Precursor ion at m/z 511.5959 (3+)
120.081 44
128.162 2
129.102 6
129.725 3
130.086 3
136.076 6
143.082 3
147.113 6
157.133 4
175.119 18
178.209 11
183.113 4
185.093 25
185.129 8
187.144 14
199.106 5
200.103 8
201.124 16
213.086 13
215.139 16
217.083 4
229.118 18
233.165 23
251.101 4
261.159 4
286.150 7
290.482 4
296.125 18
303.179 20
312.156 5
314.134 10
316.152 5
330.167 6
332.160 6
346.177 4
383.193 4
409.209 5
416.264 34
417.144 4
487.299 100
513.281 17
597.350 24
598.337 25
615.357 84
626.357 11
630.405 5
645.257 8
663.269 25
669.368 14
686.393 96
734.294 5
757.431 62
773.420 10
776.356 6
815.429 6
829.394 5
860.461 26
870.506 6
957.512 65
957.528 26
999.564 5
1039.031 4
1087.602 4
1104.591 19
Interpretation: LN[+0.9840]SMSELAAQALQR
How sure: 98%
Elemental formula: C63H109N19O23S; Theoretical neutral mass: 1531.7664 Da; Precursor mass error: -0.4 ppm; Share of listed intensity explained: 55%; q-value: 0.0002; Protein: Laminin subunit gamma-1 (LOC113499965, A0A7E5W6Z5); Protein's organism: Trichoplusia ni
Ions assigned: int. AA = 143.082, int. LA-CO = 157.133, y1 = 175.119, int. LA = 185.129, int. AQ = 200.103, a2 = 201.124, int. SE = 217.083, b2 = 229.118, y2-NH3 = 286.150, y2 = 303.179, int. SEL-H2O = 312.156, b3 = 316.152, int. SEL = 330.167, y3 = 416.264, y4 = 487.299, y5-NH3 = 598.337, y5 = 615.357, b6-H2O = 645.257, b6 = 663.269, y6-NH3 = 669.368, y6 = 686.393, y7 = 757.431, b7 = 776.356, y8 = 870.506, y9 = 999.564

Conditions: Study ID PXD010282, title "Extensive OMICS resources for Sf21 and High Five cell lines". Species in the dataset: Spodoptera frugiperda and Trichoplusia ni. Sample conditions: strain: High Five; material: cells; extract: tryptic peptides, high pH reversed-phase prefractionated; method: MaxQuant Andromeda peak list, HCD FTMS. Digestion enzyme: trypsin. Fragment peaks have been charge-reduced to 1+ wherever their charge could be determined.